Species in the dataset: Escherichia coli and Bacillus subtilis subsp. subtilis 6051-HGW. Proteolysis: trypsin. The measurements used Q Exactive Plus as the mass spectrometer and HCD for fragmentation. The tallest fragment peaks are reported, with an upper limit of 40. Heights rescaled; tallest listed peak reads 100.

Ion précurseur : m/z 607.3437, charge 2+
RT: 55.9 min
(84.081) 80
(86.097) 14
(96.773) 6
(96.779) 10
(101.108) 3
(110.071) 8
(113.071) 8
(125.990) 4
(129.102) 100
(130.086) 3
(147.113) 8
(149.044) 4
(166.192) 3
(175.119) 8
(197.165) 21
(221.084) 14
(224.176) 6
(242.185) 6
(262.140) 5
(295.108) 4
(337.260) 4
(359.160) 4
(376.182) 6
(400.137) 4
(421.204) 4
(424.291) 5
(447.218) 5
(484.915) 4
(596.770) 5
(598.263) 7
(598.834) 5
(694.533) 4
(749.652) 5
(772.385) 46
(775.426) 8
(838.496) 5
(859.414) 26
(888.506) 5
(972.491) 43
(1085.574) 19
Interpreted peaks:
mz,ion
84.081,imm(K-NH3)
86.097,imm(L/I)
101.108,a1
129.102,y1-H2O
130.086,y1-NH3
147.113,y1
224.176,b2-H2O
242.185,b2
262.140,y2
337.260,b3-H2O
359.160,y3-NH3
376.182,y3
421.204,y8-H2O++
424.291,b4-H2O
447.218,y4
598.834,prec-NH3++
772.385,y7
838.496,b8
859.414,y8
972.491,y9
1085.574,y10
Match: KLLSPEVANDK (confident)
Modifications: none; Elemental formula: C53H92N14O18; Precursor error: +1.2 ppm; Bond coverage: 8 of 10; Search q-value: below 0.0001; Organism: Escherichia coli; Neutral mass: 1212.673 Da